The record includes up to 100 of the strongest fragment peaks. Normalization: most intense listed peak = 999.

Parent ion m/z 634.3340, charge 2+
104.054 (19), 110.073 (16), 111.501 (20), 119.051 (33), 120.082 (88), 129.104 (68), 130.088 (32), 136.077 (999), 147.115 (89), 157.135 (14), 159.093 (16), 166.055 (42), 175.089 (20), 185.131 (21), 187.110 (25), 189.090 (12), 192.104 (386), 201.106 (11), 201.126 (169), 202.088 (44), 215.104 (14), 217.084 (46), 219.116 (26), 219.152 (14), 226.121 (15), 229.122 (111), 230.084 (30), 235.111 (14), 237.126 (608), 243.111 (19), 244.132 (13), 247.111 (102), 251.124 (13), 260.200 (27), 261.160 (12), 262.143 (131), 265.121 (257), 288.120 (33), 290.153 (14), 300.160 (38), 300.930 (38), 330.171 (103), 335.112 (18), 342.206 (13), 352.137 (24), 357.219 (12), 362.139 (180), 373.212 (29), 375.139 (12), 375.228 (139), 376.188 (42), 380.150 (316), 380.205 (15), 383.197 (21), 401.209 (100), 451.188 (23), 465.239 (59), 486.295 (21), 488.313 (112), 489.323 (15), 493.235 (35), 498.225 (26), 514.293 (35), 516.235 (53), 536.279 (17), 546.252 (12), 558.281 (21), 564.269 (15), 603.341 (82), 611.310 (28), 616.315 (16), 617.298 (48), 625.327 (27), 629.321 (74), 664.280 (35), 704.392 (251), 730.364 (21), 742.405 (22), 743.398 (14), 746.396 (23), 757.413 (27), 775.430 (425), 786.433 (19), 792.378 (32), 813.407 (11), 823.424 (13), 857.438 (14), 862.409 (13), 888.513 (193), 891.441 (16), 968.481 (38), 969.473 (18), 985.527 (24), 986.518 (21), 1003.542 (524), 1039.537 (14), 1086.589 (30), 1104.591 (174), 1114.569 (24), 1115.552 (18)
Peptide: YTDLATDILDK 99%
Formula: C56H90N12O21; Monoisotopic mass: 1266.6343 Da; Bonds covered: 10 of 10; Order taken from the database: none
Peak identities:
- Imm-Y, 136.08
- a2, 237.13
- y9, 1003.54
- y7, 775.43
- b3, 380.15
- b2, 265.12
- y6, 704.39
- y8, 888.51
- b3-H2O, 362.14
- y10, 1104.59
- int. DL-CO, 201.13
- y3, 375.23
- y2, 262.14
- y4, 488.31
- int. DL, 229.12
- int. TDL, 330.17
- b2-H2O, 247.11
- int. TDLA, 401.21
- y1, 147.12
- y5, 603.34
- y1-H2O, 129.10
- a4, 465.24
- int. TD, 217.08
- int. DLA, 300.16
- b4, 493.24
- int. ATD, 288.12
- y1-NH3, 130.09
- y10-H2O, 1086.59
- y7-H2O, 757.41
- precursor-H2O^2, 625.33
- y9-H2O, 985.53
- int. LA, 185.13
- y9-NH3, 986.52
- a5, 536.28
- b5, 564.27
- int. LA-CO, 157.14
- int. DIL, 342.21
- y2-H2O, 244.13
- y3-H2O, 357.22
- int. TD-CO, 189.09

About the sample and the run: Sample details: material: bacterial cells; medium: meat simulation medium; time: exponential growth phase. Protease: trypsin. Mass spectrometer Q Exactive HF-X, fragmentation HCD.